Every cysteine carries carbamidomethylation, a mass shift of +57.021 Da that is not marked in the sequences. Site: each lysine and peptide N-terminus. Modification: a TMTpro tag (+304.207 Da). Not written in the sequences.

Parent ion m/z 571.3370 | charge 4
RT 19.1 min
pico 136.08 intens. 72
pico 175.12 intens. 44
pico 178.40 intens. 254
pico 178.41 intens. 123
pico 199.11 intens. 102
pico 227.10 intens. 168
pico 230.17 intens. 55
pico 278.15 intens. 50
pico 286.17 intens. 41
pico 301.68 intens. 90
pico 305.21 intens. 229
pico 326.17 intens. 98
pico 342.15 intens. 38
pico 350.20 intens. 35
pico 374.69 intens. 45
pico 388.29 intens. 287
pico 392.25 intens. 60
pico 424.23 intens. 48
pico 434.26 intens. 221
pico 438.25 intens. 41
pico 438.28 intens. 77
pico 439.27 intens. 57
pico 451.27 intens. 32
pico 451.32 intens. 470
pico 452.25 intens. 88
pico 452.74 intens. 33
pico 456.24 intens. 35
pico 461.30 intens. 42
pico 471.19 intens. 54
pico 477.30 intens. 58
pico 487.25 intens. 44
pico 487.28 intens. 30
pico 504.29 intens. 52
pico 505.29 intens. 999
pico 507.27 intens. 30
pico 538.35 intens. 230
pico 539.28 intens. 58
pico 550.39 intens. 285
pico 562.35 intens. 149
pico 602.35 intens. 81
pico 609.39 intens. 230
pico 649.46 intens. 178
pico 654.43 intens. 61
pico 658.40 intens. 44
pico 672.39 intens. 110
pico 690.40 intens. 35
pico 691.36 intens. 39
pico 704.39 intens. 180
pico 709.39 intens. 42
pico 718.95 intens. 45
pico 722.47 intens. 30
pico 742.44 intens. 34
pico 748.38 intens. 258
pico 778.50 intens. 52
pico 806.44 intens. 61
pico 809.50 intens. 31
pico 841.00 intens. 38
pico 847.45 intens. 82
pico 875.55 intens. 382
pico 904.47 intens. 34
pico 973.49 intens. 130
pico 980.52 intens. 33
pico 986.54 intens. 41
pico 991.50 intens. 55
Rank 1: EAPPM(ox)EKPEVVK
How sure: very strong, 99%
Mass error: +0.7 ppm
Share of listed intensity explained: 55%
Backbone bonds with an ion: 10 of 11
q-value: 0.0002
Stretches of unproven order: P4-M5
Matched peaks:
* 451.32 = y1
* 550.39 = y2
* 649.46 = y3
* 778.50 = y4
* 875.55 = y5
* 438.28 = y5^2+
* 654.43 = y6^2+
* 718.95 = y7^2+
* 841.00 = y9^2+
* 434.26 = b1
* 505.29 = b2
* 602.35 = b3
* 704.39 = b7^2+
* 487.28 = b2-H2O
* 477.30 = a2
* 199.11 = int. PE-CO
* 227.10 = int. PE
* 326.17 = int. PEV
* 342.15 = int. PPM(ox)
* 471.19 = int. PPM(ox)E
* 709.39 = int. M(ox)EK
* 806.44 = int. PM(ox)EK
* 305.21 = tag ion

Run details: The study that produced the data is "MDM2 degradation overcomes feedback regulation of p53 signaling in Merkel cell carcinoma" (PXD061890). The analysed material came from Homo sapiens. Peptides were generated by digestion with trypsin. Acquisition: HCD on Orbitrap Fusion Lumos.